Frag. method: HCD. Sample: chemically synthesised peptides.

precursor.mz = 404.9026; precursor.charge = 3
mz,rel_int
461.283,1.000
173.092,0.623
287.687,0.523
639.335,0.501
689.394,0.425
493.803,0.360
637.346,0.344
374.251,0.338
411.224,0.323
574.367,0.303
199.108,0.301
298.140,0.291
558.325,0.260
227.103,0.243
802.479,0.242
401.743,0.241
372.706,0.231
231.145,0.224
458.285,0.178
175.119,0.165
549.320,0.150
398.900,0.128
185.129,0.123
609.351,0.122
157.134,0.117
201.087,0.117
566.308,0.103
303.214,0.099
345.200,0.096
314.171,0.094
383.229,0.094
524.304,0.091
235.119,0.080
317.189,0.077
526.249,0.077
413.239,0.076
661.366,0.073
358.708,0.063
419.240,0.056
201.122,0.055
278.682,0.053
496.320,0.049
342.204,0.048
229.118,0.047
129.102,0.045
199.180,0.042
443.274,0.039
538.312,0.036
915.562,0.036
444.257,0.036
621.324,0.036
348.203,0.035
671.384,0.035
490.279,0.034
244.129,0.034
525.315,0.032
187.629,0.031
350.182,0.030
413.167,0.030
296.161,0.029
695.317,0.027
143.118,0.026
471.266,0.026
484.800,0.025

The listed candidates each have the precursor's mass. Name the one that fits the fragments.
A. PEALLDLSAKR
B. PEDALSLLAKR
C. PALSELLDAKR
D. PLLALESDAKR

Selected: A, PEALLDLSAKR. Ion matches (b and y): 21 for A, 9 for B, 5 for C and 5 for D.

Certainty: 99%
Ions assigned: internal-AL-CO at 157.134; internal-EA-CO at 173.092; y1 at 175.119; internal-AL at 185.129; y3^2 at 187.629; a2 at 199.108; internal-EA at 201.087; internal-LS at 201.122; b2 at 227.103; internal-LD at 229.118; y4^2 at 231.145; y5-H2O^2 at 278.682; y5^2 at 287.687; internal-EAL-H2O at 296.161; b3 at 298.140; y2 at 303.214; internal-EAL at 314.171; internal-LLD at 342.204; y6^2 at 345.200; y3 at 374.251; a4 at 383.229; precursor-H2O^3 at 398.900; y7^2 at 401.743; b4 at 411.224; internal-ALLD at 413.239; y4-H2O at 443.274; y4-NH3 at 444.257; y8^2 at 458.285; y4 at 461.283; y9-H2O^2 at 484.800; y9^2 at 493.803; b5 at 524.304; y10-H2O^2 at 549.320; y10^2 at 558.325; y5 at 574.367; b6-H2O at 621.324; b6 at 639.335; y6-H2O at 671.384; y6 at 689.394; y7 at 802.479; y8 at 915.562